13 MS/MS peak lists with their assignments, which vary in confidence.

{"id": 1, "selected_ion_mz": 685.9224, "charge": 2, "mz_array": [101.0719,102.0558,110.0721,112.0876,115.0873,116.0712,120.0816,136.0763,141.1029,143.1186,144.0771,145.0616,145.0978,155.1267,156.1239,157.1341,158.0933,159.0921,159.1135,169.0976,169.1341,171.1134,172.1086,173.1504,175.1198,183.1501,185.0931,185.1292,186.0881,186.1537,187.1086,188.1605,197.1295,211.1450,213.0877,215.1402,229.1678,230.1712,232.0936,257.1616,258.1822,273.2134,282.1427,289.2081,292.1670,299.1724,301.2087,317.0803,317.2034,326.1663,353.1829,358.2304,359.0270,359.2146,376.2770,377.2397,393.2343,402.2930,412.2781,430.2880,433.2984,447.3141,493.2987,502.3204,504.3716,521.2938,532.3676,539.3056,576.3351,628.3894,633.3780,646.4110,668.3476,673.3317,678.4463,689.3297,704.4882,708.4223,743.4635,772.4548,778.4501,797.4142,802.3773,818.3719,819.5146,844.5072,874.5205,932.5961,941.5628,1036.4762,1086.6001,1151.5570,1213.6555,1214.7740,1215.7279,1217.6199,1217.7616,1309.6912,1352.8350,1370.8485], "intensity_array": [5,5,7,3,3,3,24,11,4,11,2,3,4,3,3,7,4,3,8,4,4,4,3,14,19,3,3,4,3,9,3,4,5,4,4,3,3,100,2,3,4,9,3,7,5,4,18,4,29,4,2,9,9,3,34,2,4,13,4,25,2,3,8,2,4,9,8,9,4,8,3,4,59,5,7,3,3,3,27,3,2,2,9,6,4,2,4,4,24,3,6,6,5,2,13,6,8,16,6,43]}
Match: (tmt)-SLPTPNGVK(tmt)
Confidence: 99%
Peak labels:
- intact tag, 230.1712
- a1, 289.2081
- b1, 317.2034
- y1, 376.2770
- a2, 402.2930
- b2-H2O, 412.2781
- b2, 430.2880
- y3, 532.3676
- b4, 628.3894
- y4, 646.4110
- y5, 743.4635
- y6, 844.5072
- y7, 941.5628
- p, 1370.8485

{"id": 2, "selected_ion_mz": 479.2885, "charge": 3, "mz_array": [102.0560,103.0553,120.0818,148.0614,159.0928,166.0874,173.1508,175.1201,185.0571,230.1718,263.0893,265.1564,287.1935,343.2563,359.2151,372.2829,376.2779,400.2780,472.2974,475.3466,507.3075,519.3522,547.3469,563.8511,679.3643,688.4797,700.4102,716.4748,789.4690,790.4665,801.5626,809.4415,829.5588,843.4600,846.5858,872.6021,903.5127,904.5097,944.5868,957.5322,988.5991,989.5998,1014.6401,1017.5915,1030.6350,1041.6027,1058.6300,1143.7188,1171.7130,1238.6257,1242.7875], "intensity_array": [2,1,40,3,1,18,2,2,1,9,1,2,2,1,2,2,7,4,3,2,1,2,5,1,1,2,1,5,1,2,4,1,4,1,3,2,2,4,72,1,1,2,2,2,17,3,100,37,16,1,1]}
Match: (tmt)-EK(tmt)LDNLVF
Confidence: 99%
Peak labels:
- Imm-E, 102.0560
- Imm-F, 120.0818
- y1, 166.0874
- intact tag, 230.1718
- y2, 265.1564
- b1, 359.2151
- a2, 688.4797
- b2, 716.4748
- a3, 801.5626
- b3, 829.5588
- b4, 944.5868
- a5, 1030.6350
- b5-NH3, 1041.6027
- b5, 1058.6300
- a6, 1143.7188
- b6, 1171.7130

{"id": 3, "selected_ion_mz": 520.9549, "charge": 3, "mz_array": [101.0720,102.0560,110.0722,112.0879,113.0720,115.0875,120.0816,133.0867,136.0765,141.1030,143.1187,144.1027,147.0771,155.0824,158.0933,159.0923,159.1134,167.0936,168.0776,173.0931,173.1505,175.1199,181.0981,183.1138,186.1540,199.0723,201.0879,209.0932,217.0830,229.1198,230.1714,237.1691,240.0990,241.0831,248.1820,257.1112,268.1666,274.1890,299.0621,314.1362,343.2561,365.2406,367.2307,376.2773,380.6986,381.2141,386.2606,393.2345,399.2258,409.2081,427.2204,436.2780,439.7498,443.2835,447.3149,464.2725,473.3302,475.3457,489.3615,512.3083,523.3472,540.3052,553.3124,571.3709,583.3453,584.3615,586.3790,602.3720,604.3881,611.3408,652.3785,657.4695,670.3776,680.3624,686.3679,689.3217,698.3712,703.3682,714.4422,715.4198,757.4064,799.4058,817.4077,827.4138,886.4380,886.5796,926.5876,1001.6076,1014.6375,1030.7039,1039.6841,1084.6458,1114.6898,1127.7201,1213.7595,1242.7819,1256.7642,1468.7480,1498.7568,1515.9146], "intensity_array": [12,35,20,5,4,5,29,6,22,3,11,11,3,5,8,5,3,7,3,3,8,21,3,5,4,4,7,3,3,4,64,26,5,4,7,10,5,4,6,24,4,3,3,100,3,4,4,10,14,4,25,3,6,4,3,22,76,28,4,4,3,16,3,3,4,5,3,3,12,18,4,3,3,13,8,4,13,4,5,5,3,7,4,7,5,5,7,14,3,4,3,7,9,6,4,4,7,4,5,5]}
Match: (tmt)-YAFSEQEVK(tmt) isolated at M+2
Confidence: 90%
Peak labels:
- Imm-Q, 101.0720
- Imm-E, 102.0560
- Imm-F, 120.0816
- Imm-Y, 136.0765
- intact tag, 230.1714
- a1, 365.2406
- y1, 376.2773
- b1, 393.2345
- a2, 436.2780
- b2, 464.2725
- y2, 475.3457
- a3, 583.3453
- y3-H2O, 586.3790
- y3, 604.3881
- b3, 611.3408
- a4, 670.3776
- b4-H2O, 680.3624
- b4, 698.3712
- y4-H2O, 714.4422
- y4-NH3, 715.4198
- b5, 827.4138

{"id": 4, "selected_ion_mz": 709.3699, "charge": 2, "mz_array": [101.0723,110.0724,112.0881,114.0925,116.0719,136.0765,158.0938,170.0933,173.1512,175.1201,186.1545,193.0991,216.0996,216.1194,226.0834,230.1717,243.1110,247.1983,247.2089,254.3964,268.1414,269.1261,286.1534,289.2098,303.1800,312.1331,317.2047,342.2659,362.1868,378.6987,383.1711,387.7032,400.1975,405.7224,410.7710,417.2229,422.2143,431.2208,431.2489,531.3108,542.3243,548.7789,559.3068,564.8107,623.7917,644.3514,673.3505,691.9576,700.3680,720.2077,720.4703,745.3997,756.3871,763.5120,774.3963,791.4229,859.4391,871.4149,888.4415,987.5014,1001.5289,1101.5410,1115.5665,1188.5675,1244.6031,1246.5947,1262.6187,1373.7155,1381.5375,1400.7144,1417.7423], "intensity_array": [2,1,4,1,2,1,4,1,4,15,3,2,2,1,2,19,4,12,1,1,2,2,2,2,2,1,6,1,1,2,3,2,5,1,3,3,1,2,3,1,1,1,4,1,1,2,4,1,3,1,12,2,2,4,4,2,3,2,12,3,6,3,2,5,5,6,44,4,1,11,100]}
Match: (tmt)-SNQNTNINQR
Confidence: 99%
Peak labels:
- Imm-Q, 101.0723
- Imm-R-NH3, 112.0881
- y1-NH3, 158.0938
- y1, 175.1201
- intact tag, 230.1717
- y2-NH3, 286.1534
- a1, 289.2098
- y2, 303.1800
- b1, 317.2047
- y3-NH3, 400.1975
- y3, 417.2229
- b2, 431.2489
- a3, 531.3108
- b3, 559.3068
- y5, 644.3514
- b4, 673.3505
- p-H2O^2+, 700.3680
- y6, 745.3997
- b5-H2O, 756.3871
- b5, 774.3963
- y7, 859.4391
- b6-NH3, 871.4149
- b6, 888.4415
- y8, 987.5014
- b7, 1001.5289
- y9, 1101.5410
- b8, 1115.5665
- p, 1417.7423

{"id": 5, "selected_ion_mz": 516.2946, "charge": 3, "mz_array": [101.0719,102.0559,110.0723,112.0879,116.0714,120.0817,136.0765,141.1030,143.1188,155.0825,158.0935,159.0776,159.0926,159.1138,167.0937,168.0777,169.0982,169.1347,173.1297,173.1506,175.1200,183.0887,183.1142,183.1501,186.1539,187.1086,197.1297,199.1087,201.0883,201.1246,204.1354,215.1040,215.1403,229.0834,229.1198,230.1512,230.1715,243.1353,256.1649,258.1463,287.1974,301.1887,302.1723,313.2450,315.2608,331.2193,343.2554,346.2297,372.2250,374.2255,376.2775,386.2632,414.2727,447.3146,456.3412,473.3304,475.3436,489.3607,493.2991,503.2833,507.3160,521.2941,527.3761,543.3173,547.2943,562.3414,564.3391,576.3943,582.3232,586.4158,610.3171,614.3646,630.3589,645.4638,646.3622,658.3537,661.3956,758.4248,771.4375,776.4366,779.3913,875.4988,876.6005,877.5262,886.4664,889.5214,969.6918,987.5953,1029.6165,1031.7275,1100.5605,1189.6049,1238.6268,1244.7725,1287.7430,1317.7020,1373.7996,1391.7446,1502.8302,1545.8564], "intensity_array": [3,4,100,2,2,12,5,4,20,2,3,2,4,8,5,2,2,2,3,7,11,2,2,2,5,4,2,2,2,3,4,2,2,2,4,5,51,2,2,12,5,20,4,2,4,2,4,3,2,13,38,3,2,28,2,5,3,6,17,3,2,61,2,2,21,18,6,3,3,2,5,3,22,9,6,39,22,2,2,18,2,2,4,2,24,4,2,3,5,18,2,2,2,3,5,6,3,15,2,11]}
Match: (tmt)-GSFHIDVDAK(tmt)
Confidence: 99%
Peak labels:
- Imm-H, 110.0723
- Imm-F, 120.0817
- int(DV-CO), 187.1086
- int(ID-CO), 201.1246
- int(DV), 215.1040
- int(ID), 229.1198
- intact tag, 230.1715
- a2, 346.2297
- b2, 374.2255
- y1, 376.2775
- y2, 447.3146
- a3, 493.2991
- b3-H2O, 503.2833
- b3, 521.2941
- y3, 562.3414
- a4, 630.3589
- b4, 658.3537
- y5-H2O, 758.4248
- b5, 771.4375
- y5, 776.4366
- b6, 886.4664
- y6, 889.5214
- b8, 1100.5605

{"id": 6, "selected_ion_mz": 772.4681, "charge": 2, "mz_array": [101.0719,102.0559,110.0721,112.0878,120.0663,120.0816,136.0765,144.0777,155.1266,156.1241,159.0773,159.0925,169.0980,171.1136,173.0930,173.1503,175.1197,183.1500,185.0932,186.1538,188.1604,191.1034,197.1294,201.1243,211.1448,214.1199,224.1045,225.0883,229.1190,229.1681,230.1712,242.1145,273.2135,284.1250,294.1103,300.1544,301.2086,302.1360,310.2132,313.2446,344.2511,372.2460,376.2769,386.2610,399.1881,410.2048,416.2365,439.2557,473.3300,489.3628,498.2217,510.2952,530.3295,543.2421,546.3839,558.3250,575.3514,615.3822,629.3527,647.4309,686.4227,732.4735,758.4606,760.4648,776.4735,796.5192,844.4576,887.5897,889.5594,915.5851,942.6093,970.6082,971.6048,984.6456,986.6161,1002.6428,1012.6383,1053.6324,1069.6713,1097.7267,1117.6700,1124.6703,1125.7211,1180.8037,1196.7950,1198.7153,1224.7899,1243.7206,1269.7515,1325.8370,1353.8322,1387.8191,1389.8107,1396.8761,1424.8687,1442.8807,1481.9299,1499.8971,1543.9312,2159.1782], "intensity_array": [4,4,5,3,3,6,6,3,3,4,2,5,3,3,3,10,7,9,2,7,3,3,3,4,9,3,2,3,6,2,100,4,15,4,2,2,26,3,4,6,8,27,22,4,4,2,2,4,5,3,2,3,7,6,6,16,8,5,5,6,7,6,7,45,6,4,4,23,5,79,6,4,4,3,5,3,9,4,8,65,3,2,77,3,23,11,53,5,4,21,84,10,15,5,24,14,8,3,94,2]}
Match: (tmt)-AAWK(tmt)PIVEAT
Confidence: 99%
Peak labels:
- y1-H2O, 102.0559
- y1, 120.0663
- Imm-W, 159.0925
- y2-H2O, 173.0930
- y2, 191.1034
- intact tag, 230.1712
- a1, 273.2135
- int(VEA), 300.1544
- b1, 301.2086
- y3-H2O, 302.1360
- int(PIV), 310.2132
- a2, 344.2511
- b2, 372.2460
- int(PIVE), 439.2557
- int(PIVEA), 510.2952
- a3, 530.3295
- b3, 558.3250
- int(AWK(tmt)), 615.3822
- y6, 629.3527
- a4, 887.5897
- b4, 915.5851
- a5, 984.6456
- y7, 986.6161
- b5, 1012.6383
- a6, 1097.7267
- b6, 1125.7211
- a7, 1196.7950
- b7, 1224.7899
- y9, 1243.7206
- a8, 1325.8370
- b8, 1353.8322
- a9, 1396.8761
- b9, 1424.8687
- p, 1543.9312

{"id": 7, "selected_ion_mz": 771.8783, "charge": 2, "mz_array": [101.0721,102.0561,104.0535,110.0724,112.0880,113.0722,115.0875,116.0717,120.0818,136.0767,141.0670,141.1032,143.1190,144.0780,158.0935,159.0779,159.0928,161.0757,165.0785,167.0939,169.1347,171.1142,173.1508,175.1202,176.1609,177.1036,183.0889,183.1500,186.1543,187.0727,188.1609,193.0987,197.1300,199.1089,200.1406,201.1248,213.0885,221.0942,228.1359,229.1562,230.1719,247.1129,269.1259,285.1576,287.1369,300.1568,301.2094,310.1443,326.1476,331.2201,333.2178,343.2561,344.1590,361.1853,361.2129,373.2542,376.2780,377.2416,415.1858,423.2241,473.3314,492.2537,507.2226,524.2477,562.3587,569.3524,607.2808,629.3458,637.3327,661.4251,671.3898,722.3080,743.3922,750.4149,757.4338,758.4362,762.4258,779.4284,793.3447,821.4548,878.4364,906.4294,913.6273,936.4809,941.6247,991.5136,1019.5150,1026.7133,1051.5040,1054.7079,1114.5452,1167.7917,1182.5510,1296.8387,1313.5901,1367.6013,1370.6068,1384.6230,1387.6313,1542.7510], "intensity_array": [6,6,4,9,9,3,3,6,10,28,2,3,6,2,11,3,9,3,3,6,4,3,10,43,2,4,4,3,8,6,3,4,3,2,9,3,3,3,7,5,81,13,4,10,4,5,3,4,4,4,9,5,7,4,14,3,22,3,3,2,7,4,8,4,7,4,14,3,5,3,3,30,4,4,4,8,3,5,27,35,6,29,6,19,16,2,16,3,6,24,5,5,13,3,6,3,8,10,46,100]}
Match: (tmt)-MMDDALLYGER
Confidence: 99%
Peak labels:
- Imm-E, 102.0561
- Imm-M, 104.0535
- Imm-R-NH3, 112.0880
- Imm-Y, 136.0767
- y1-NH3, 158.0935
- y1, 175.1202
- intact tag, 230.1719
- y2-NH3, 287.1369
- int(DAL), 300.1568
- a1, 333.2178
- y3-NH3, 344.1590
- y3, 361.1853
- b1, 361.2129
- int(DDAL), 415.1858
- b2, 492.2537
- y4-NH3, 507.2226
- y4, 524.2477
- b3, 607.2808
- y5, 637.3327
- b4, 722.3080
- y6, 750.4149
- b5, 793.3447
- y7, 821.4548
- a6, 878.4364
- b6, 906.4294
- y8, 936.4809
- a7, 991.5136
- b7, 1019.5150
- y9, 1051.5040
- p, 1542.7510

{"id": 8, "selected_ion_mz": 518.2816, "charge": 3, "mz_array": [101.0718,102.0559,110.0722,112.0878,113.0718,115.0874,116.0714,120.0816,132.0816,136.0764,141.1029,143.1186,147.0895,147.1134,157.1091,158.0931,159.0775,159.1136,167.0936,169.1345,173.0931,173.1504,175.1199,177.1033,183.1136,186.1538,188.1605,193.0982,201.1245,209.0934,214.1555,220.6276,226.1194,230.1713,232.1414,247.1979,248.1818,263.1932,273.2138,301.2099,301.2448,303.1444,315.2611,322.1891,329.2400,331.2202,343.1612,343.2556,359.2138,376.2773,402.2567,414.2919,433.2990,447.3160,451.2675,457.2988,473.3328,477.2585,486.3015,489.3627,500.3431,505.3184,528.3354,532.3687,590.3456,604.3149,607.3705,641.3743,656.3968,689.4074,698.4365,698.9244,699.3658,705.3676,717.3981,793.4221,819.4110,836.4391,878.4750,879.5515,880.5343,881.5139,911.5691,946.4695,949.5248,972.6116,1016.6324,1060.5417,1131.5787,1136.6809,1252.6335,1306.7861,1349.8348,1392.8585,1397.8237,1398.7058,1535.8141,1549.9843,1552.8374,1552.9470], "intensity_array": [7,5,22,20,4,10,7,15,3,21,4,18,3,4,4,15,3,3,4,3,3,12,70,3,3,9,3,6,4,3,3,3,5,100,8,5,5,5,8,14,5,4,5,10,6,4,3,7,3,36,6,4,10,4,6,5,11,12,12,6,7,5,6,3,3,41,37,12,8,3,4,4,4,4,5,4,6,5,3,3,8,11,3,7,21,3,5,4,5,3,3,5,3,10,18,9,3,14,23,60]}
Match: (tmt)-ATSDLNDLYRR
Confidence: 99%
Peak labels:
- Imm-R-NH3, 112.0878
- Imm-Y, 136.0764
- y1-H2O, 157.1091
- y1-NH3, 158.0931
- y1, 175.1199
- intact tag, 230.1713
- a1, 273.2138
- b1, 301.2099
- y2, 331.2202
- int(DLN), 343.1612
- b2, 402.2567
- y3-NH3, 477.2585
- y4-NH3, 590.3456
- b4, 604.3149
- y4, 607.3705
- a5, 689.4074
- y5-NH3, 705.3676
- b5, 717.3981
- y6-NH3, 819.4110
- y6, 836.4391
- b7, 946.4695
- y7, 949.5248
- y10, 1252.6335
- p, 1552.8374

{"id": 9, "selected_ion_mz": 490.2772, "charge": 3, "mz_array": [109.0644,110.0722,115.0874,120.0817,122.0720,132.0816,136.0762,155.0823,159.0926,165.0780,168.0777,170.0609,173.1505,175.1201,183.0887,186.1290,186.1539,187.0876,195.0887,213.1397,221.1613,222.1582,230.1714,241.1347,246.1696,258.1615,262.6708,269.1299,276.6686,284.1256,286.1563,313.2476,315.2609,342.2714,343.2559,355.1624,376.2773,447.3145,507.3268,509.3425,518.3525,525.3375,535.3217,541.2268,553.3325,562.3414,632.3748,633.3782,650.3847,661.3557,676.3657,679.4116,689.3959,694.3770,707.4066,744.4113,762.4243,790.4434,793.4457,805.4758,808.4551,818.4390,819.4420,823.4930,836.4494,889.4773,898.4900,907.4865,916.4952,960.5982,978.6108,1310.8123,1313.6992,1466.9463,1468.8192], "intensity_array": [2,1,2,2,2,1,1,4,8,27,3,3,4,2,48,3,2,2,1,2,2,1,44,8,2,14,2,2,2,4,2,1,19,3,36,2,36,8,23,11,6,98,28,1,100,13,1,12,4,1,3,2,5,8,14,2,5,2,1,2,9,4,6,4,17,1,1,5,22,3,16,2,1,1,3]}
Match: TAAPLRPAEDAK(tmt)
Confidence: 40%
Alternative assignments: other, probability 60%
Peak labels:
- b2-H2O, 155.0823
- intact tag, 230.1714
- y1, 376.2773
- y2, 447.3145
- y3, 562.3414
- y5-H2O, 744.4113
- y5, 762.4243

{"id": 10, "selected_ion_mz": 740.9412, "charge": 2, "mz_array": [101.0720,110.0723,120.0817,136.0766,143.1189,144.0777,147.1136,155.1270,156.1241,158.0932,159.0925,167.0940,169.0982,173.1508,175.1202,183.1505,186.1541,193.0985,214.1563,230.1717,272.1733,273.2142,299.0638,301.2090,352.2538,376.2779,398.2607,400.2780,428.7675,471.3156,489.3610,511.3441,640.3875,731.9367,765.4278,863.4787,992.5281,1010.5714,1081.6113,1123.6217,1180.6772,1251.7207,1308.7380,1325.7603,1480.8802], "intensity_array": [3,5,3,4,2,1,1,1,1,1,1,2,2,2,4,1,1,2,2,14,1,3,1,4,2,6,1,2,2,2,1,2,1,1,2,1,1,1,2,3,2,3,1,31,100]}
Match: (tmt)-AVAAAVEELK(tmt), carrying a sodium ion in place of a proton (+21.982 Da) at an undetermined site
Confidence: 40%
Alternative assignments: other, probability 60%
Peak labels:
- intact tag, 230.1717
- a1, 273.2142
- b1, 301.2090
- y1, 376.2779
- b2, 400.2780
- b3, 471.3156
- y2, 489.3610
- y3, 640.3875
- p-H2O^2+, 731.9367
- b8, 992.5281
- y7, 1010.5714
- y8, 1081.6113
- y9, 1180.6772
- p, 1480.8802

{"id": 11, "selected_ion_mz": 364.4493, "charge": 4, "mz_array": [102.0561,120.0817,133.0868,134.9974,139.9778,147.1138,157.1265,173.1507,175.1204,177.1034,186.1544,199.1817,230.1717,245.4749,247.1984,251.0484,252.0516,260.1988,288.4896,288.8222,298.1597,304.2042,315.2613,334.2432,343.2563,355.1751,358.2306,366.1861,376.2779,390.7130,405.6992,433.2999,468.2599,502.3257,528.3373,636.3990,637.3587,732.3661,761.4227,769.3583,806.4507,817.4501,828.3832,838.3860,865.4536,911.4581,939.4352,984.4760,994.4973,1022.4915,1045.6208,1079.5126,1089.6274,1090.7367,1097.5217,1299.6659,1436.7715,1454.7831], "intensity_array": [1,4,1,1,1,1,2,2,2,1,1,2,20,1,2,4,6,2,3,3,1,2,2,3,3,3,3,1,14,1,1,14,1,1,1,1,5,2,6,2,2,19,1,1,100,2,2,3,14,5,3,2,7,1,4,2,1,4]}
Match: (tmt)-QIGVPMEGK(tmt) plus a calcium ion in place of two protons (+37.947 Da), site not determined
Confidence: 40%
Alternative assignments: other, probability 60%
Peak labels:
- intact tag, 230.1717
- b1, 358.2306
- y1, 376.2779
- y2, 433.2999
- b3, 528.3373
- y5, 828.3832
- y7, 984.4760
- a7, 994.4973
- b7, 1022.4915
- b8, 1079.5126
- p, 1454.7831

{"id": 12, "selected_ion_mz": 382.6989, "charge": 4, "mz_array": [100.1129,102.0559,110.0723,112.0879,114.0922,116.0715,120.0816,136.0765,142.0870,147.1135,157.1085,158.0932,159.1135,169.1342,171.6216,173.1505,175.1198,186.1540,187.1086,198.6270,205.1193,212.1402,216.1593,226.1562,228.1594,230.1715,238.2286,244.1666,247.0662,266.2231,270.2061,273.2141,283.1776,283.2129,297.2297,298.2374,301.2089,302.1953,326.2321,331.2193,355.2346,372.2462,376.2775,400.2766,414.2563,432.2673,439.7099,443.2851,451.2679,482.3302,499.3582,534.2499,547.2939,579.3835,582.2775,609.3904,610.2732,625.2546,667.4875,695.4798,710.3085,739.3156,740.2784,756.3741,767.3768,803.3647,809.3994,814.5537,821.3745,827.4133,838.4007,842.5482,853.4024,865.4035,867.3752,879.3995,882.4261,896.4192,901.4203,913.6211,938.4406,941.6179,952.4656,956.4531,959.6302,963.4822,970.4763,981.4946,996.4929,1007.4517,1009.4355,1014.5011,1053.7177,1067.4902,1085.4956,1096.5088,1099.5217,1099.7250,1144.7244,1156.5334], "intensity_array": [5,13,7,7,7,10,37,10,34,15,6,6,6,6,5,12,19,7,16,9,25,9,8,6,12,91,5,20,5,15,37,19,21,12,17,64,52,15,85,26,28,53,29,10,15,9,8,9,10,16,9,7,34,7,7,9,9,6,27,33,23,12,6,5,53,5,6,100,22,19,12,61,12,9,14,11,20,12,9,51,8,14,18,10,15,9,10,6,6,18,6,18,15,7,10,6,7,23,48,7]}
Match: (tmt)-AAAEEAGLPLYR with a potassium ion in place of a proton (+37.956 Da); the site is not settled
Confidence: 40%
Alternative assignments: other, probability 60%
Peak labels:
- Imm-E, 102.0559
- Imm-R-NH3, 112.0879
- Imm-Y, 136.0765
- y1-H2O, 157.1085
- y1-NH3, 158.0932
- y1, 175.1198
- intact tag, 230.1715
- a1, 273.2141
- b1, 301.2089
- b2, 372.2462
- b3, 443.2851
- y3, 451.2679
- y9-H2O^2+, 534.2499
- b4, 610.2732
- b5, 739.3156
- b7, 867.3752
- y9-H2O, 1067.4902
- y9, 1085.4956
- y10, 1156.5334

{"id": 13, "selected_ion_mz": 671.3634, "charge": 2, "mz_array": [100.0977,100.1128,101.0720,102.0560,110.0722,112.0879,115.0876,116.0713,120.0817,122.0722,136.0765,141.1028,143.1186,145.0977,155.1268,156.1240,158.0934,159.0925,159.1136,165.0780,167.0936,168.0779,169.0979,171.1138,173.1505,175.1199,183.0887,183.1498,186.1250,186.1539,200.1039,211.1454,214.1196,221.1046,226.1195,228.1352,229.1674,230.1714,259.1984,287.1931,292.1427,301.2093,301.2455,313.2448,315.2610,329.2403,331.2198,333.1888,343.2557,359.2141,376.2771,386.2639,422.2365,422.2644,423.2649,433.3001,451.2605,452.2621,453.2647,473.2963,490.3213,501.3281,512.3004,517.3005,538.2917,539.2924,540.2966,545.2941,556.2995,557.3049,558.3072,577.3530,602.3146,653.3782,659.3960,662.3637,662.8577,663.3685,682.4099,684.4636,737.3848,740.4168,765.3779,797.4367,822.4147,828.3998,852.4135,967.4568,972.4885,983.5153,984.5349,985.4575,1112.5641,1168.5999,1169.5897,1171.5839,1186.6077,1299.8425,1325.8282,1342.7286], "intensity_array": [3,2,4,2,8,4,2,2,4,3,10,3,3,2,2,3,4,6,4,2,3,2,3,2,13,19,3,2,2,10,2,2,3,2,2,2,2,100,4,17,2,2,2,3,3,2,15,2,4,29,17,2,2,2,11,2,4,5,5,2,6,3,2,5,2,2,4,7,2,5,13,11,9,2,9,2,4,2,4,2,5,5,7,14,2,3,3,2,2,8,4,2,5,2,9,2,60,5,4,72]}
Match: (tmt)-EWGYSNK(tmt)
Confidence: 99%
Peak labels:
- Imm-E, 102.0560
- Imm-Y, 136.0765
- Imm-W, 159.0925
- intact tag, 230.1714
- a1, 331.2198
- b1, 359.2141
- y1, 376.2771
- y2-NH3, 473.2963
- y2, 490.3213
- a2, 517.3005
- b2, 545.2941
- y3, 577.3530
- b3, 602.3146
- p-H2O^2+, 662.3637
- p-NH3^2+, 662.8577
- a4, 737.3848
- y4, 740.4168
- b4, 765.3779
- y5, 797.4367
- b5, 852.4135
- y6, 983.5153

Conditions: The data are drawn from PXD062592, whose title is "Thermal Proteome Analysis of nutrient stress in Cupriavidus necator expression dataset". Species of origin: Cupriavidus necator H16. Cells lysed in urea or heated over a 30–100 °C gradient then lysed; tryptic digestion, TMT-10plex labelling for thermal profiling; nano-LC C18, 300 min gradient; Q Exactive positive mode, top-12 DDA HCD; MaxQuant search. Digestion enzyme: trypsin. Mass spectrometer: Q Exactive. These are deconvoluted peaks, so an ion of higher charge, the precursor included, can appear at its 1+ m/z.